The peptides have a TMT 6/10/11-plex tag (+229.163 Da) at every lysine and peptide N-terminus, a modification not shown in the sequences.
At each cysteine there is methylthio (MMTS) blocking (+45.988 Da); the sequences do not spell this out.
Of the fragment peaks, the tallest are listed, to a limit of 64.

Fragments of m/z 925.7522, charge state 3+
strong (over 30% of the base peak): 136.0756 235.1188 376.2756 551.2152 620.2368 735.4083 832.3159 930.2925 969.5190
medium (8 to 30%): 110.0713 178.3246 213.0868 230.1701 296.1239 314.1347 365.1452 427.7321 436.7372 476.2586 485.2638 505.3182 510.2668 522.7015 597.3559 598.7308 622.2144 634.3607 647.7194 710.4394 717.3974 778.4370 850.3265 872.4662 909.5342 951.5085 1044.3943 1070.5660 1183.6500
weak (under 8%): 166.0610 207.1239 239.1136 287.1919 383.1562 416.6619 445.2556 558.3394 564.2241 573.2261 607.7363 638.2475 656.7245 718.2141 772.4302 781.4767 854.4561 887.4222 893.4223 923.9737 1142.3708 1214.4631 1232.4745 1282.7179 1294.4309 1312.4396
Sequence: GCDS(ph)PDPDTSYVLTPHTEEK (very strong)
Mods: phosphorylation on S4; Monoisotopic mass: 2774.2222 Da; Error: +4.5 ppm; Matched intensity: 78%; Backbone bonds with an ion: 14 of 19; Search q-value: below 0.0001; Taxon: Mus musculus; Neutral mass: 2774.235 Da
What each peak is:
  376.2756 y1
  505.3182 y2
  634.3607 y3
  735.4083 y4
  872.4662 y5
  436.7372 y5(2+)
  969.5190 y6
  485.2638 y6(2+)
  1070.5660 y7
  1183.6500 y8
  1282.7179 y9
  287.1919 b1
  551.2152 b3
  718.2141 b4
  930.2925 b6
  1142.3708 b8
  717.3974 y4-H2O
  854.4561 y5-H2O
  427.7321 y5-H2O(2+)
  951.5085 y6-H2O
  476.2586 y6-H2O(2+)
  620.2368 b4-H3PO4
  832.3159 b6-H3PO4
  1044.3943 b8-H3PO4
  1232.4745 b10-H3PO4
  1312.4396 b10-H2O
  207.1239 int PH-CO
  213.0868 int PD
  235.1188 int PH
  239.1136 int HT
  296.1239 int PDT-H2O
  314.1347 int PDT
  110.0713 immonium H
  136.0756 immonium Y
  230.1701 intact tag

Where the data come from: This sample is of Mus musculus origin. Experimental condition: strain: C57BL/6J; material: quadriceps muscle; extract: TiO2 phosphopeptide enrichment (acetyl-lysine flow-through); sex: male; mixed groups: young, aged, aged + Corylin, pooled reference. Proteins were cut into peptides with trypsin. Run on Orbitrap Fusion Lumos.